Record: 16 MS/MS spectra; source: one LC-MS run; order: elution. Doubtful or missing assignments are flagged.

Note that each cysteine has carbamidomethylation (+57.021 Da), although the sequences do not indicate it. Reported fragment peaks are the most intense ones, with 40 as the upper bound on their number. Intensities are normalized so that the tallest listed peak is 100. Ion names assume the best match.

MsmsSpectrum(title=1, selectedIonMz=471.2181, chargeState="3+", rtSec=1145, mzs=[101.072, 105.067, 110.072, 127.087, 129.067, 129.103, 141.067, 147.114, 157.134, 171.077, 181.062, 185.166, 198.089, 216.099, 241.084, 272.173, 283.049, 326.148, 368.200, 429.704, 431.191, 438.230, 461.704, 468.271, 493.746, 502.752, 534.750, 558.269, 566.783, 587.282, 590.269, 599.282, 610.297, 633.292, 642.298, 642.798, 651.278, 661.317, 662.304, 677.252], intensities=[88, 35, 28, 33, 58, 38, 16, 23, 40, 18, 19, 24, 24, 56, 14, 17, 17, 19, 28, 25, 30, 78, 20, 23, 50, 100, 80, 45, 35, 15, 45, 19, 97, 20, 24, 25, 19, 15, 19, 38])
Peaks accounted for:
272.173	y2
368.200	y6++
534.750	y9++
642.298	y11++
129.067	b2
216.099	b3
677.252	b7
468.271	y4-NH3
502.752	y9-CH4SO++
590.269	y10-NH3++
610.297	y11-CH4SO++
633.292	y11-H2O++
198.089	b3-H2O
326.148	b4-H2O
101.072	a2
642.798	y11++ isotope
Top hit: GASQEGM[+15.9949]SYGRPR - 90%
PTMs: oxidation on M7

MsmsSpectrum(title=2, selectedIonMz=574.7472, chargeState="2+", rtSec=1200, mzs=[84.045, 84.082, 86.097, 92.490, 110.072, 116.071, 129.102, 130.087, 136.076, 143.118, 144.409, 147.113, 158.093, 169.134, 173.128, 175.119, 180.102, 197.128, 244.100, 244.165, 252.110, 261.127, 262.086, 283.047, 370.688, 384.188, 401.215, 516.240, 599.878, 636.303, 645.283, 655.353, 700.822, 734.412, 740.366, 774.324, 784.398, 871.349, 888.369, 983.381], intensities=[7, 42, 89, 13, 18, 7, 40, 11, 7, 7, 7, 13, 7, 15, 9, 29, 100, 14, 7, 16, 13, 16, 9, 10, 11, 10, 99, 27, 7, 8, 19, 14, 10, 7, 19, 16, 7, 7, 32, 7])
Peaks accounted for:
175.119	y1
401.215	y3
516.240	y4
645.283	y5
774.324	y6
888.369	y7
261.127	b2
158.093	y1-NH3
384.188	y3-NH3
871.349	y7-NH3
197.128	b2-CH4SO
262.086	internal-M[+15.9949]N
84.045	imm E-H2O
86.097	imm L/I
Top hit: IM[+15.9949]NEEDPER - 99%
PTMs: oxidation on M2

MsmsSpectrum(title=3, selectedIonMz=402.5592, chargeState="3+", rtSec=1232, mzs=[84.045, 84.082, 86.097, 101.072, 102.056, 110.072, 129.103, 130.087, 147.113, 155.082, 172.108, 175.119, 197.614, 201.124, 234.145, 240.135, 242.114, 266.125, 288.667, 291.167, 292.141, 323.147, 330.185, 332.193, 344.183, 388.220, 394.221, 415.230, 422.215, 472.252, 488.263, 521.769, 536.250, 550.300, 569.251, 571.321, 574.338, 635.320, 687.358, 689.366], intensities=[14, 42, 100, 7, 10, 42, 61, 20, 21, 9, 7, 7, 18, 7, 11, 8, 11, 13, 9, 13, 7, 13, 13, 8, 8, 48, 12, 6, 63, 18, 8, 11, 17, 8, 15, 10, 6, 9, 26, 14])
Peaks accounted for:
147.113	y1
234.145	y2
291.167	y3
388.220	y4
129.103	y1-H2O
130.087	y1-NH3
550.300	b6-H2O
687.358	b7-H2O
344.183	b7-H2O++
521.769	b11-NH3++
102.056	a1
155.082	internal-PG
242.114	internal-PGS
292.141	internal-PGH
84.045	imm E-H2O
84.082	imm K-NH3
86.097	imm L/I
110.072	imm H
Top hit: EGVKPGHIPGSK - 90%
PTMs: none

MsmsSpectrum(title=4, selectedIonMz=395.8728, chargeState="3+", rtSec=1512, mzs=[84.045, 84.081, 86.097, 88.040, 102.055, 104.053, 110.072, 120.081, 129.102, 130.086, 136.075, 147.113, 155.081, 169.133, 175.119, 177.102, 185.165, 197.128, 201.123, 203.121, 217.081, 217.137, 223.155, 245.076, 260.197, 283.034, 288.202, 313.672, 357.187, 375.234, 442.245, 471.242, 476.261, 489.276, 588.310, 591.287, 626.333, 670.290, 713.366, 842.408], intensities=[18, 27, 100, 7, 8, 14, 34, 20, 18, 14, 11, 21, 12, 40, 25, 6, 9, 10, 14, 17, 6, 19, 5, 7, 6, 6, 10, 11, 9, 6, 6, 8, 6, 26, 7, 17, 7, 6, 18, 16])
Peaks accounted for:
175.119	y1
288.202	y2
375.234	y3
489.276	y4
626.333	y5
313.672	y5++
713.366	y6
357.187	y6++
842.408	y7
471.242	y8++
217.137	a2
201.123	internal-SL
217.081	internal-ES
84.045	imm E-H2O
86.097	imm L/I
102.055	imm E
104.053	imm M
110.072	imm H
Top hit: LMVESHNSLR - 99%
PTMs: none

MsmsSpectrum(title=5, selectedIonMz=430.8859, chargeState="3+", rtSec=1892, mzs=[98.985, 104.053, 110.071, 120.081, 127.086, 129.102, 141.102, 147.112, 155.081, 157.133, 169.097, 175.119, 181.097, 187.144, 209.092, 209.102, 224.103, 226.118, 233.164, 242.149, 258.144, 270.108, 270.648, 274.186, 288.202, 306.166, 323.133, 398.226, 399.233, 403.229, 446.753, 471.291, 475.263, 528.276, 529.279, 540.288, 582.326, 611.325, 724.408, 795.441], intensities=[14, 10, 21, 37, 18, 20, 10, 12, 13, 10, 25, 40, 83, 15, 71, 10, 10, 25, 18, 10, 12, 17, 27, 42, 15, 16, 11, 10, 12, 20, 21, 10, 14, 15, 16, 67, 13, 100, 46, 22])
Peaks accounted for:
175.119	y1
274.186	y2
403.229	y3
540.288	y4
270.648	y4++
611.325	y5
306.166	y5++
724.408	y6
795.441	y7
398.226	y7++
446.753	y8++
475.263	y9++
209.092	b2-H2O
127.086	internal-GP-CO
141.102	internal-PA-CO
155.081	internal-GP
169.097	internal-PA
209.102	internal-AH
226.118	internal-GPA
270.108	internal-PDG
110.071	imm H
Top hit: EPDGPALAHEVR - 99%
PTMs: none

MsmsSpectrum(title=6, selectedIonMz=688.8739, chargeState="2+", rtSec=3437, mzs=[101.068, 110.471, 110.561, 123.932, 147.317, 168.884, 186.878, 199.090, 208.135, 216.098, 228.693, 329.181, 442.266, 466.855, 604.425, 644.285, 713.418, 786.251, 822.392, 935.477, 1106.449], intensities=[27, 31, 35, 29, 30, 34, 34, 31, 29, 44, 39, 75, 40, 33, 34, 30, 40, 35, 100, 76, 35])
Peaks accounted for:
822.392	y8
935.477	y9
216.098	b2
329.181	b3
442.266	b4
713.418	b7
Top hit: NTLLIGTTGTETR - 90%
PTMs: none

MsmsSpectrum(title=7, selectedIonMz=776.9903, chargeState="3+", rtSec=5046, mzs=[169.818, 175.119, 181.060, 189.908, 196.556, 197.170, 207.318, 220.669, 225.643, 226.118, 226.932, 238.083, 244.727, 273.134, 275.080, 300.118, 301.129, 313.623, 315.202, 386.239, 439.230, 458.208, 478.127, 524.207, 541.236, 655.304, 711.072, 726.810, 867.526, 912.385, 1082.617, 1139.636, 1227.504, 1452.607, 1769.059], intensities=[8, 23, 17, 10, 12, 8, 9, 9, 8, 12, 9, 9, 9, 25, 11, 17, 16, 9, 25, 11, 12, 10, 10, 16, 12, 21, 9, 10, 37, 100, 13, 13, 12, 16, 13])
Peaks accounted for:
175.119	y1
439.230	y3
655.304	y5
912.385	y7
1227.504	y10
1452.607	y13
726.810	y13++
301.129	b2
273.134	a2
226.118	internal-PGA
541.236	internal-PGASNN
Top hit: NWDAGFGEPGASNNPCSETYR - 90%
PTMs: only the fixed ones

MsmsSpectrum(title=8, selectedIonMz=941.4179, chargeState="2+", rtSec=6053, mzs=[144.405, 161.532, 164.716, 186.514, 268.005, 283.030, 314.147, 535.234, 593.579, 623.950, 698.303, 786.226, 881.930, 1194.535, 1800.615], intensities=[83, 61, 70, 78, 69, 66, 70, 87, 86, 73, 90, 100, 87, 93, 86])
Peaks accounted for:
535.234	y5
698.303	y6
1194.535	y10
314.147	b4
Top hit: AGANVM[+15.9949]QTFTFYASDDK - 90%
PTMs: oxidation on M6

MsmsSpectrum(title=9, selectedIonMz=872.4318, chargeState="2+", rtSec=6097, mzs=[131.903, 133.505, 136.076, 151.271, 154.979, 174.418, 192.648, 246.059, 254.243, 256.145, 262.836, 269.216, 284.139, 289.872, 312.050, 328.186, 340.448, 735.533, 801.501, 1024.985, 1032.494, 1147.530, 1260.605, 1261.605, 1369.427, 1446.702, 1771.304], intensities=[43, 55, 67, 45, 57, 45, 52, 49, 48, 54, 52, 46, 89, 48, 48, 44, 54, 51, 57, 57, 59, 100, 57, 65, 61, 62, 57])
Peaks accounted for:
1032.494	y9
1147.530	y10
1260.605	y11
1446.702	y12
1261.605	y11 isotope
Top hit: LSPWIDADAEIQTER - 90%
PTMs: none

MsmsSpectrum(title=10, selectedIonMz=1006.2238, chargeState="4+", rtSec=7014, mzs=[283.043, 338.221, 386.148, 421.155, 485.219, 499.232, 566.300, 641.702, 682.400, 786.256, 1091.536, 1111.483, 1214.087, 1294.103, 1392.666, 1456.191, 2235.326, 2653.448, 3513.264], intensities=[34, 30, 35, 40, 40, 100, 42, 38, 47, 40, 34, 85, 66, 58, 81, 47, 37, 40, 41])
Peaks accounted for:
682.400	y6
1392.666	y13
1214.087	y22++
1294.103	y23++
1456.191	y26++
386.148	b4
499.232	b5
1111.483	b11
421.155	internal-CPY
485.219	internal-PQVC
Top hit: CPGALPEGQNSPQVCPYGLYAEQLSGSAFTCPRPANK - 60%; alternatively something unlisted - 40%

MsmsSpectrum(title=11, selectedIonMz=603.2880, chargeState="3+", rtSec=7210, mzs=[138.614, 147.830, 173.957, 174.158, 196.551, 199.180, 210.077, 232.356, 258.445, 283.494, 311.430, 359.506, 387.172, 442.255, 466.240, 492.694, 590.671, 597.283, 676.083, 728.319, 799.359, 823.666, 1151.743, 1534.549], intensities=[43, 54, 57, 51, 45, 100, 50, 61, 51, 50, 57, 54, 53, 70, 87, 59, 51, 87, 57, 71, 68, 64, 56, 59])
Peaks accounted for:
466.240	y3
597.283	y4
728.319	y5
799.359	y6
199.180	a2
Top hit: LIPDCPAELAMMYQR - 90%
PTMs: only the fixed ones

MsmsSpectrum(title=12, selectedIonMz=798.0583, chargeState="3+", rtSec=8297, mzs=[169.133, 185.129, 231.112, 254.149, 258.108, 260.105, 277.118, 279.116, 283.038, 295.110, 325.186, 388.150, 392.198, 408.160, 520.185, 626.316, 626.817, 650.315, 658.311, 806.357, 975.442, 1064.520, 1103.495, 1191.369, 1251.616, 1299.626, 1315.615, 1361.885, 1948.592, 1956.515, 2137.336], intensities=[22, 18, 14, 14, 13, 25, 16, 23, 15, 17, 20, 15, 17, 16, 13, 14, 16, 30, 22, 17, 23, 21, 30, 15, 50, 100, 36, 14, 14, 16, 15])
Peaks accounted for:
975.442	y8
1103.495	y10
1299.626	y12
650.315	y12++
185.129	b2
254.149	internal-PVG
325.186	internal-PVGA
Top hit: LAMQEFM[+15.9949]ILPVGAANFHEAMR - 30%; alternatively LAM[+15.9949]QEFMILPVGAANFHEAMR - 25%; alternatively something unlisted - 45%
Too few site-determining ions to place the modification firmly.

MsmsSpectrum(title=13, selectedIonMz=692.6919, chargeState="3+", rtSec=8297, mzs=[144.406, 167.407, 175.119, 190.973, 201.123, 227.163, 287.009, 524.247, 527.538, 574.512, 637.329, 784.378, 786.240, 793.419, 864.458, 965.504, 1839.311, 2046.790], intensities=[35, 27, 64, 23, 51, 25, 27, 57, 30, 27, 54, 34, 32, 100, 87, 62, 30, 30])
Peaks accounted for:
175.119	y1
524.247	y4
637.329	y5
793.419	y7
864.458	y8
965.504	y9
784.378	b8
Top hit: LAQGDEAVVDITAGVLYADR - 90%
PTMs: none

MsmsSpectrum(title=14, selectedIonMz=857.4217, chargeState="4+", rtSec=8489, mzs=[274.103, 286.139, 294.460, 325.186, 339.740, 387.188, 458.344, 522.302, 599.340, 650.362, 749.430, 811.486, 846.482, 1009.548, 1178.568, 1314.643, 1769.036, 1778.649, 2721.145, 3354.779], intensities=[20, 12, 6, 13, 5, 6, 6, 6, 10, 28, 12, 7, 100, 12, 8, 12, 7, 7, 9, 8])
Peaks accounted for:
522.302	y4
650.362	y5
749.430	y6
846.482	y7
1009.548	y8
274.103	b3
387.188	b4
599.340	b6
286.139	internal-GDL
325.186	internal-PVQ
Top hit: TGDLLVDLGSDQTSLHNPYNGGYYPVQLSFR - 90%
PTMs: none

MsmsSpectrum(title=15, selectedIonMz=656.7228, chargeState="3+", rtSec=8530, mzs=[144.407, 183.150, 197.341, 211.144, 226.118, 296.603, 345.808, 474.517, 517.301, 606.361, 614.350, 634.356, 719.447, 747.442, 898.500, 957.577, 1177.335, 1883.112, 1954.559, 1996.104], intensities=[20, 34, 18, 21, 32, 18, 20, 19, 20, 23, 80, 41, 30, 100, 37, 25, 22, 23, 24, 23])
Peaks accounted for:
517.301	y4
614.350	y5
898.500	y8
211.144	b2
634.356	b7
747.442	b8
957.577	b10
183.150	a2
606.361	a7
719.447	a8
226.118	internal-PQ
Top hit: LPPGPTALPLIGNLPQLEK - 90%
PTMs: none

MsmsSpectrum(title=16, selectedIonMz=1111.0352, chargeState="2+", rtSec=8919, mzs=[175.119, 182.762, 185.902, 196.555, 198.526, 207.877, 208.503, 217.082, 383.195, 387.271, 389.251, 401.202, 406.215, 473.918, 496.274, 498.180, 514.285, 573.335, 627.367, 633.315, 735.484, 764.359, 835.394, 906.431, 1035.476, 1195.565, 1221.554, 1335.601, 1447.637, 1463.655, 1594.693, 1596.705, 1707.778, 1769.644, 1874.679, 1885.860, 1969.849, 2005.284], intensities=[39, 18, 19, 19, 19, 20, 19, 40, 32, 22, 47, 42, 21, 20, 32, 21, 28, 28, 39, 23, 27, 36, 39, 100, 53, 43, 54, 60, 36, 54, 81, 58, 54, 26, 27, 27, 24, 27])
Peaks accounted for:
175.119	y1
389.251	y3
633.315	y5
764.359	y6
835.394	y7
906.431	y8
1035.476	y9
1221.554	y10
1335.601	y11
1463.655	y12
1594.693	y13
1707.778	y14
401.202	b4
514.285	b5
627.367	b6
383.195	b4-H2O
496.274	b5-H2O
217.082	internal-SE
Top hit: LASEILMQNWEAAMEDLTR - 99%
PTMs: none

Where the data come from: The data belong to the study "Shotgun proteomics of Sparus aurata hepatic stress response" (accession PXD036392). Biological source: Sparus aurata. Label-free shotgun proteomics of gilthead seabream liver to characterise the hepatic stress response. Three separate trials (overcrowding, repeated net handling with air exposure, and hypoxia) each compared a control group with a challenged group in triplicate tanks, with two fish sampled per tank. The sample: material: liver; trial: hypoxia; time: 48 h. Digestion protease: trypsin. Recorded on Q Exactive.